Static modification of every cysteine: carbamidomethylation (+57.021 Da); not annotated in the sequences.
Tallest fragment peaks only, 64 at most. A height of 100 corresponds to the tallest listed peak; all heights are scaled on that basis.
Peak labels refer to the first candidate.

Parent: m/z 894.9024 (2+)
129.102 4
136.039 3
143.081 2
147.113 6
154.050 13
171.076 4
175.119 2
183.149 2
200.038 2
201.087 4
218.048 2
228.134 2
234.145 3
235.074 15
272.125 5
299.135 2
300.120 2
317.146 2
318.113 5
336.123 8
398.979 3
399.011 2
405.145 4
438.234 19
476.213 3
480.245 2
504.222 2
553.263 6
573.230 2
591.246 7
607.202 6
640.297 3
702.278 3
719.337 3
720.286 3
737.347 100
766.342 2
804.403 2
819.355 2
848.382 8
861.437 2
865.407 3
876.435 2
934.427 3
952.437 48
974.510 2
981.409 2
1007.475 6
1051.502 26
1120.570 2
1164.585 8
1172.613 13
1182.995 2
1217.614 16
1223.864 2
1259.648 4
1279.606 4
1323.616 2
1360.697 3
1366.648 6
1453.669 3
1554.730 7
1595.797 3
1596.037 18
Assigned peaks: y1 +K (147.113), y2 +S (234.145), y4 +GF (438.234), y5 +D (553.263), y6 +S (640.297), y7 +P (737.347), y8 +Q (865.407), y9 +S (952.437), y10 +V (1051.502), y11 +L (1164.585), y12 +D (1279.606), y13 +S (1366.648), y14 +S (1453.669), y15 +T (1554.730), b2 +SM(ox) (235.074), b3 +T (336.123), y1-H2O (129.102), y7-H2O (719.337), y8-NH3 (848.382), y9-H2O (934.427), b2-CH4SO (171.076), b3-CH4SO (272.125), b3-H2O (318.113), b4-H2O (405.145), b6-H2O (607.202), b7-H2O (720.286), b8-H2O (819.355), internal PSD (300.120)
First choice: SM(ox)TSSDLVSQPSDGFSK [confident, 99%]
Modifications: oxidation on M2
Theoretical neutral mass: 1787.7884 Da
Matched intensity: 69%
Cleavages seen: 14 of 16
From protein: Large ribosomal subunit protein eL6 (A0A5K4FBP0)
Protein positions: 1045-1061
Protein's organism: Schistosoma mansoni
Neutral mass: 1787.790 Da
Residues the ladder does not order: S1-M2, G14-F15

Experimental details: The biological source of the sample is Schistosoma mansoni. Peptides were generated by digestion with trypsin.